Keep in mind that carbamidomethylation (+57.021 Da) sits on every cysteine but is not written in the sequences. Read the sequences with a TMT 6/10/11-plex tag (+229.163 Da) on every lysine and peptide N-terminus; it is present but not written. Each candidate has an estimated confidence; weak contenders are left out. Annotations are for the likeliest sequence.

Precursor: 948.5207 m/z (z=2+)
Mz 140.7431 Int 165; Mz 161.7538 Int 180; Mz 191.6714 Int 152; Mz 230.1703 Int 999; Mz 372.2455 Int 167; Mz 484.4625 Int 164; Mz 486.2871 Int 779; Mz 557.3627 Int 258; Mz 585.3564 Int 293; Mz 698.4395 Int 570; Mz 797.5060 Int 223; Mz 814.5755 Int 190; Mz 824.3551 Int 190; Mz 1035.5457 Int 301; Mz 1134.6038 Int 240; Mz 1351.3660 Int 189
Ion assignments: 372.2455 b2 +AA, 486.2871 b3 +N, 585.3564 b4 +V, 698.4395 b5 +L, 797.5060 b6 +V, 1134.6038 y8-CH4SO, 557.3627 a4, 230.1703 whole tag
Likeliest peptide: AANVLVSESLM[Oxidation]CK (0.90)
Modified residues: oxidation on M11
Theoretical neutral mass: 1895.0262 Da
Intensity explained: 70%
Bonds covered: 5 of 12
Source protein: Tyrosine-protein kinase Lyn (LYN, P07948)
Position in protein: 370-382
Precursor neutral mass: 1895.027 Da
Order not shown by the fragments: A1-A2, S7-K13

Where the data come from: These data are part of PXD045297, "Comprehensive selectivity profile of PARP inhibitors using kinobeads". Origin (species): Homo sapiens. Proteins were subjected to digestion with trypsin.